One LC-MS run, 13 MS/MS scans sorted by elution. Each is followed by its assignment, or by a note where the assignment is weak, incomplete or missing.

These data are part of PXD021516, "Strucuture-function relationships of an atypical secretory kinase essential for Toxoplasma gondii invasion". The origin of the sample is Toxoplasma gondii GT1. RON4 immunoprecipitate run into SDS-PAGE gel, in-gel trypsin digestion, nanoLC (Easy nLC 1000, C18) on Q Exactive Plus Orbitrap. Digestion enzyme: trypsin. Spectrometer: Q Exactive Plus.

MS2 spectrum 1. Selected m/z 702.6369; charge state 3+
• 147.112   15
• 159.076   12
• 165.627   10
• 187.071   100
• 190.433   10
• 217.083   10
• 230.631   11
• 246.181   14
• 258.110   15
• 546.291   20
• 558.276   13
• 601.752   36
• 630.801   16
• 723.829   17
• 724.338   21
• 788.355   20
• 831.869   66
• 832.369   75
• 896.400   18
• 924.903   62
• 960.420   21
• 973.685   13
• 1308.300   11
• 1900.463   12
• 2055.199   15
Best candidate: GEAGESEADSNRGGGADGNEVK
Est. probability: 0.90
Precursor error: -0.2 ppm
Bonds covered: 10 of 21
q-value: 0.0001
Assigned peaks: 147.112 -> y1, 246.181 -> y2, 546.291 -> y5, 630.801 -> y13 2+, 723.829 -> y15 2+, 788.355 -> y16 2+, 831.869 -> y17 2+, 896.400 -> y18 2+, 924.903 -> y19 2+, 960.420 -> y20 2+, 187.071 -> b2, 258.110 -> b3, 159.076 -> a2, 217.083 -> ES internal, 832.369 -> y17 2+ iso1

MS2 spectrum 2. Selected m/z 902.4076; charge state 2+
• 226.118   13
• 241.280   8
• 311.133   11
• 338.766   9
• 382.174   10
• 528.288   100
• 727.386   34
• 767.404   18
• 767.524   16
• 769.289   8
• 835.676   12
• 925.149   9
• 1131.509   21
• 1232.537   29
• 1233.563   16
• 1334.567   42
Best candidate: ATAAEQTDSSDAQPANAR
Est. probability: 0.60
Assigned peaks: 528.288 -> y5, 727.386 -> y7, 1131.509 -> y11, 1232.537 -> y12, 226.118 -> b3-H2O

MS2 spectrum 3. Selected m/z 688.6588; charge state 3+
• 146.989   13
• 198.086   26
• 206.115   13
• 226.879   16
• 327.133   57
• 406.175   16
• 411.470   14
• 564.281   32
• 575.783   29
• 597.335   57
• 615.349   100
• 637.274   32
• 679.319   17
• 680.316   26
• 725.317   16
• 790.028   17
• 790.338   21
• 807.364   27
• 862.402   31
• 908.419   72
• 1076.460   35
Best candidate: KTQGTVPGGDSQTQDTC(+57.02)GVK
Est. probability: 0.90
Precursor error: -2.1 ppm
Bonds covered: 5 of 19
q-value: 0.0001
Assigned peaks: 564.281 -> y5, 679.319 -> y6, 807.364 -> y7, 908.419 -> y8, 725.317 -> y14 2+, 615.349 -> b6, 790.338 -> y7-NH3, 597.335 -> b6-H2O, 327.133 -> PGGD internal

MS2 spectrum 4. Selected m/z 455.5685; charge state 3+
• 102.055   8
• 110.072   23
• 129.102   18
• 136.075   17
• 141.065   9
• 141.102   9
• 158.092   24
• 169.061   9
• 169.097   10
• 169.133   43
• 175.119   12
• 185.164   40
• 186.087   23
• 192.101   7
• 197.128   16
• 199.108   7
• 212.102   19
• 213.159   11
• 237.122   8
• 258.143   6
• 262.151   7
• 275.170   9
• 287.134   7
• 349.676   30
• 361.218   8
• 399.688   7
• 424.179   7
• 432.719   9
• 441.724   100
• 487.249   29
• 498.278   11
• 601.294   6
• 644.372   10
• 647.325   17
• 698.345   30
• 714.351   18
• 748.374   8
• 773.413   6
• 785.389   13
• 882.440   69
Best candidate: NATPVPASEHVSR
Est. probability: 0.99
Precursor error: -0.6 ppm
Bonds covered: 9 of 12
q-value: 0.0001
Assigned peaks: 175.119 -> y1, 262.151 -> y2, 361.218 -> y3, 498.278 -> y4, 714.351 -> y6, 785.389 -> y7, 882.440 -> y8, 441.724 -> y8 2+, 186.087 -> b2, 287.134 -> b3, 432.719 -> y8-H2O 2+, 169.061 -> b2-NH3, 158.092 -> a2, 141.102 -> PA-CO internal, 169.097 -> PA internal, 169.133 -> PV-CO internal, 197.128 -> PV internal, 199.108 -> TP internal, 102.055 -> imm E, 110.072 -> imm H

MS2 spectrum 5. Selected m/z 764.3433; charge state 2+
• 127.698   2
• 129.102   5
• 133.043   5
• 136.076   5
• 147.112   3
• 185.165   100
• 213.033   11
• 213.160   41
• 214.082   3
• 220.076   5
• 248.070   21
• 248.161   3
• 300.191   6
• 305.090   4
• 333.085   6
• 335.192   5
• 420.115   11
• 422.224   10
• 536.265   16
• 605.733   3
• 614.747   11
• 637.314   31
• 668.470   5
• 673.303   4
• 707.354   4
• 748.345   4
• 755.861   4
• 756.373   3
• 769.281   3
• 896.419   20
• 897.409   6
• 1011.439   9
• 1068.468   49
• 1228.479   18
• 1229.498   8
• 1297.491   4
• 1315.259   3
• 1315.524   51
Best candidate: VISC(+57.02)GDMQTNSSTK
Est. probability: 0.99
Precursor error: +1.0 ppm
Bonds covered: 11 of 13
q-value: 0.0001
Assigned peaks: 147.112 -> y1, 248.161 -> y2, 335.192 -> y3, 422.224 -> y4, 536.265 -> y5, 637.314 -> y6, 896.419 -> y8, 1011.439 -> y9, 1068.468 -> y10, 1228.479 -> y11, 614.747 -> y11 2+, 1315.524 -> y12, 213.160 -> b2, 300.191 -> b3, 129.102 -> y1-H2O, 748.345 -> y7-NH3, 185.165 -> a2, 220.076 -> SC(+57.02)-CO internal, 248.070 -> SC(+57.02) internal, 305.090 -> SC(+57.02)G internal, 333.085 -> C(+57.02)GD internal, 420.115 -> SC(+57.02)GD internal, 133.043 -> imm C(cam)

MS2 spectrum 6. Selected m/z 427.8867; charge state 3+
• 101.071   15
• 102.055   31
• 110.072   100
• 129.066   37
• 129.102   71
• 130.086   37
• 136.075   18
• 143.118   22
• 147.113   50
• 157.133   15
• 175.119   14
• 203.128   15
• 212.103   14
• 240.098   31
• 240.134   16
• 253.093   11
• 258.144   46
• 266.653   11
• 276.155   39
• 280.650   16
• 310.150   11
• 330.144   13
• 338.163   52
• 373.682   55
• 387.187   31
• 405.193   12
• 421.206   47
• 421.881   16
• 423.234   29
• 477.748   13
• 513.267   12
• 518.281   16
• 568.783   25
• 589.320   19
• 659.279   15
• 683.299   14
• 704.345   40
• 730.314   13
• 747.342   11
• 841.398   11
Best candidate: QQALHDAIEEK
Est. probability: 0.99
Precursor error: +1.7 ppm
Bonds covered: 9 of 10
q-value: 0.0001
Assigned peaks: 147.113 -> y1, 276.155 -> y2, 405.193 -> y3, 518.281 -> y4, 589.320 -> y5, 704.345 -> y6, 841.398 -> y7, 421.206 -> y7 2+, 477.748 -> y8 2+, 513.267 -> y9 2+, 129.102 -> y1-H2O, 130.086 -> y1-NH3, 258.144 -> y2-H2O, 387.187 -> y3-H2O, 568.783 -> y10-NH3 2+, 240.098 -> b2-NH3, 310.150 -> b3-H2O, 423.234 -> b4-H2O, 280.650 -> b5-H2O 2+, 338.163 -> b6-H2O 2+, 747.342 -> b7-NH3, 373.682 -> b7-H2O 2+, 101.071 -> a1, 421.881 -> precursor-H2O 3+, 253.093 -> HD internal, 102.055 -> imm E, 110.072 -> imm H

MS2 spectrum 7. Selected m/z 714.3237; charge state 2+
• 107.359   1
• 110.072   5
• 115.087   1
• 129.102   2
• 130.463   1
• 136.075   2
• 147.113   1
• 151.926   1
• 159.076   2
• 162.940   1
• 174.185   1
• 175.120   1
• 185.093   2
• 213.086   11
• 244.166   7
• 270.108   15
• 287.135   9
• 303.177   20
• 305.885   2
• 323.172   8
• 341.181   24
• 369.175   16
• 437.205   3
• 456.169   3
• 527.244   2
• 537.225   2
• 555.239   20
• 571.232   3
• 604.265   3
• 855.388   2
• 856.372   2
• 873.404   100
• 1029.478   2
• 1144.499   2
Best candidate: ADPDGVPTAGEDQR
Est. probability: 0.90
Precursor error: +0.3 ppm
Bonds covered: 5 of 13
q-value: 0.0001
Assigned peaks: 175.120 -> y1, 303.177 -> y2, 604.265 -> y5, 873.404 -> y8, 437.205 -> y8 2+, 456.169 -> b5, 555.239 -> b6, 855.388 -> y8-H2O, 856.372 -> y8-NH3, 537.225 -> b6-H2O, 159.076 -> a2, 527.244 -> a6, 185.093 -> DP-CO internal, 213.086 -> DP internal, 270.108 -> PDG internal, 369.175 -> PDGV internal, 571.232 -> PTAGED internal

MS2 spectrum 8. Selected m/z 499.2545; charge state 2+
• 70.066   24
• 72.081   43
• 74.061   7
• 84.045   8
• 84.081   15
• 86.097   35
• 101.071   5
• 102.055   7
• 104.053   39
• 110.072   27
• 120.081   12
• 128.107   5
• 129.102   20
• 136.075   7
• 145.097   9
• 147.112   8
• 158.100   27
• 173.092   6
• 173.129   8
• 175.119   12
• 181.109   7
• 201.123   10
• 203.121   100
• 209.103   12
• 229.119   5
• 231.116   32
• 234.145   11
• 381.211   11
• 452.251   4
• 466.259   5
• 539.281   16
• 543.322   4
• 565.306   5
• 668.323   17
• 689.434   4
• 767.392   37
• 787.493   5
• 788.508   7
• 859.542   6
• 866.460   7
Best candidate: MVVESAFSK
Est. probability: 0.99
Precursor error: -0.6 ppm
Bonds covered: 8 of 8
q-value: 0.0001
Assigned peaks: 147.112 -> y1, 234.145 -> y2, 381.211 -> y3, 452.251 -> y4, 539.281 -> y5, 668.323 -> y6, 767.392 -> y7, 866.460 -> y8, 231.116 -> b2, 129.102 -> y1-H2O, 203.121 -> a2, 201.123 -> VE-CO internal, 229.119 -> VE internal, 72.081 -> imm V, 84.045 -> imm E-H2O, 84.081 -> imm K-NH3, 102.055 -> imm E, 104.053 -> imm M, 120.081 -> imm F

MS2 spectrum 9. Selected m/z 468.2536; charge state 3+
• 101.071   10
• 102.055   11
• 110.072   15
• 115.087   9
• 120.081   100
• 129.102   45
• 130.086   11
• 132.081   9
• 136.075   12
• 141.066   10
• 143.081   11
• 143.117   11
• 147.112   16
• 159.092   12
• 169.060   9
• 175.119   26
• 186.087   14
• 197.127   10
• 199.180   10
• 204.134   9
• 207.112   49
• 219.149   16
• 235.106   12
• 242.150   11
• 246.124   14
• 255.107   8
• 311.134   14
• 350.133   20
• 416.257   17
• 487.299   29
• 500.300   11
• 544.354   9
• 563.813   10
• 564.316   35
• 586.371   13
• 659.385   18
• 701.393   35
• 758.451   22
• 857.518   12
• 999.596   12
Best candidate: ANSMAAVVDQIRK
Est. probability: 0.99
Precursor error: -0.6 ppm
Bonds covered: 7 of 12
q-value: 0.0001
Assigned peaks: 147.112 -> y1, 544.354 -> y4, 659.385 -> y5, 758.451 -> y6, 857.518 -> y7, 999.596 -> y9, 500.300 -> y9 2+, 186.087 -> b2, 129.102 -> y1-H2O, 130.086 -> y1-NH3, 169.060 -> b2-NH3, 255.107 -> b3-H2O, 101.071 -> imm Q

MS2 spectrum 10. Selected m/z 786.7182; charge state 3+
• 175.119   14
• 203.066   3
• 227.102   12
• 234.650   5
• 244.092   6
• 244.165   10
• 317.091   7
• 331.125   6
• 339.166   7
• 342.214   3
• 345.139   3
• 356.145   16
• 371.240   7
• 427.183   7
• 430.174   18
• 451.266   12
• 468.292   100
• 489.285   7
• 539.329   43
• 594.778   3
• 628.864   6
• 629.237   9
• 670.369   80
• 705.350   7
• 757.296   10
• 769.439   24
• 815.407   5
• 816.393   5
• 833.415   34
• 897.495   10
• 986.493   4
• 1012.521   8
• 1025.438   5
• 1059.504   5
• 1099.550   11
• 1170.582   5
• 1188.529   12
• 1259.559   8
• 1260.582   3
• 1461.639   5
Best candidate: KNVFSEGAPEEASDQVMAPPVR
Est. probability: 0.99
Precursor error: +0.3 ppm
Bonds covered: 15 of 21
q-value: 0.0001
Assigned peaks: 175.119 -> y1, 371.240 -> y3, 468.292 -> y4, 234.650 -> y4 2+, 539.329 -> y5, 670.369 -> y6, 769.439 -> y7, 897.495 -> y8, 1012.521 -> y9, 1099.550 -> y10, 1170.582 -> y11, 342.214 -> b3, 489.285 -> b4, 705.350 -> b6, 833.415 -> b8, 1059.504 -> b10, 594.778 -> b11 2+, 1461.639 -> b14, 451.266 -> y4-NH3, 815.407 -> b8-H2O, 816.393 -> b8-NH3, 203.066 -> SD internal, 227.102 -> PE internal, 244.092 -> DQ internal, 331.125 -> SDQ internal, 345.139 -> SEGA internal, 356.145 -> PEE internal, 427.183 -> APEE internal, 629.237 -> PEEASD internal

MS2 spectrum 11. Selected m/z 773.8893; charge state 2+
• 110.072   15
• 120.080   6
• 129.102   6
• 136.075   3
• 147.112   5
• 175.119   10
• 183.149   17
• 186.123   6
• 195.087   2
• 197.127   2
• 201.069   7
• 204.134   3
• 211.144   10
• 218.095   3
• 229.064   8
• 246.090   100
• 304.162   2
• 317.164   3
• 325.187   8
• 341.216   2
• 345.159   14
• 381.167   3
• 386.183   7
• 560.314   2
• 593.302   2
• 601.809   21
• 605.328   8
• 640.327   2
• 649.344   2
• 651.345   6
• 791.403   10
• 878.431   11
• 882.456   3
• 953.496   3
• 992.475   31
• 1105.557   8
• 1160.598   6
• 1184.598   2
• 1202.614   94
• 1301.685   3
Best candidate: MNVPINSWTTVER
Est. probability: 0.99
Precursor error: +2.0 ppm
Bonds covered: 9 of 12
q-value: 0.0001
Assigned peaks: 175.119 -> y1, 304.162 -> y2, 605.328 -> y5, 791.403 -> y6, 878.431 -> y7, 992.475 -> y8, 1105.557 -> y9, 1202.614 -> y10, 601.809 -> y10 2+, 1301.685 -> y11, 651.345 -> y11 2+, 246.090 -> b2, 345.159 -> b3, 1184.598 -> y10-H2O, 593.302 -> y10-NH3 2+, 229.064 -> b2-NH3, 218.095 -> a2, 317.164 -> a3, 183.149 -> PI-CO internal, 197.127 -> VP internal, 211.144 -> PI internal, 325.187 -> PIN internal

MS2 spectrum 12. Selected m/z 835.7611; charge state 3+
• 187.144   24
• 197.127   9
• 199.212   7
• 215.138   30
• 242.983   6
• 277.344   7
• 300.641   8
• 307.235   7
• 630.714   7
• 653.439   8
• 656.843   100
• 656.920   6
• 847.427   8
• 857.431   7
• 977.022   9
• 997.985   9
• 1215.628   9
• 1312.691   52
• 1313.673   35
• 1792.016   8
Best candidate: TLTPVSSSAAFMPPSLASGDLKGDR
Est. probability: 0.60
Assigned peaks: 847.427 -> y8, 1215.628 -> y12, 1312.691 -> y13, 656.843 -> y13 2+, 215.138 -> b2, 197.127 -> b2-H2O, 187.144 -> a2

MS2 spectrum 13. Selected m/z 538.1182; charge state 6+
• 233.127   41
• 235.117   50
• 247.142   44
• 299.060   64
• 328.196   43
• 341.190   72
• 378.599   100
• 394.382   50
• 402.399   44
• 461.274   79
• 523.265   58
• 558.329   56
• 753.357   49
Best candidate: VFTLPPLPYAHDALAPHISSETLQFHHGK
Est. probability: 0.60
Assigned peaks: 341.190 -> y3, 247.142 -> b2, 461.274 -> b4, 558.329 -> b5